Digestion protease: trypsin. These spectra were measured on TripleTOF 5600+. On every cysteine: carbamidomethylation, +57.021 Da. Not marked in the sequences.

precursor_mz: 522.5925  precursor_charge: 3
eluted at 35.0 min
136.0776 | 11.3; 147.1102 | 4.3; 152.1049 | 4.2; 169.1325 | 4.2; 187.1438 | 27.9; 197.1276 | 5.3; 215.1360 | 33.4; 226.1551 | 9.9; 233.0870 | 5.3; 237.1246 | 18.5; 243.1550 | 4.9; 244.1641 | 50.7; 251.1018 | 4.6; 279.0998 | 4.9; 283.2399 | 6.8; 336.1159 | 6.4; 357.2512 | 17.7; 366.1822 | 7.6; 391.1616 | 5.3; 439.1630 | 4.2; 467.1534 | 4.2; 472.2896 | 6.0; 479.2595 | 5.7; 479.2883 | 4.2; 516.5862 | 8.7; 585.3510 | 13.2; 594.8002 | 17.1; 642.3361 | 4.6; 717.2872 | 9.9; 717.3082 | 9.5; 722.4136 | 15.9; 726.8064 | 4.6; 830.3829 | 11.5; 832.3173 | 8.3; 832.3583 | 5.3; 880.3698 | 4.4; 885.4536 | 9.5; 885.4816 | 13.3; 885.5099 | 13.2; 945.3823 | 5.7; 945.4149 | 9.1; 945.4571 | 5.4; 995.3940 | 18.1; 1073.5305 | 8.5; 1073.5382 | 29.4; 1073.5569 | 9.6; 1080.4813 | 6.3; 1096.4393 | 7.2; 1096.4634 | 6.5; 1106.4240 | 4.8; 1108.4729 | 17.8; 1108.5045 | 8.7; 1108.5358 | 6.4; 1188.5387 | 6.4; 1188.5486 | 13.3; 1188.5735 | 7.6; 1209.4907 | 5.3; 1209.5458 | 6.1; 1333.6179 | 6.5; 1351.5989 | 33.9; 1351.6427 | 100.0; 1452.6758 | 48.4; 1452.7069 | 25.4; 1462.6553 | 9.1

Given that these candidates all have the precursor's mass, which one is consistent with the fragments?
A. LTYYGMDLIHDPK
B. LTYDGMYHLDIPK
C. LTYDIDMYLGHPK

Option B, LTYDGMYHLDIPK.

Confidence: 99%
Fragment ions: y1 +K (147.1102); y2 +P (244.1641); y3 +I (357.2512); y5 +LD (585.3510); y6 +H (722.4136); y7 +Y (885.4816); y9 +GM (1073.5382); y10 +D (1188.5735); y10(2+) (594.8002); y11 +Y (1351.6427); y12 +T (1452.6758); b2 +LT (215.1360); b10 (1209.5458); y2-H2O (226.1551); y11-H2O (1333.6179); b2-H2O (197.1276); a2 (187.1438); prec-H2O(3+) (516.5862); internal-YDG (336.1159); internal-HLDI (479.2595); imm. Y (136.0776)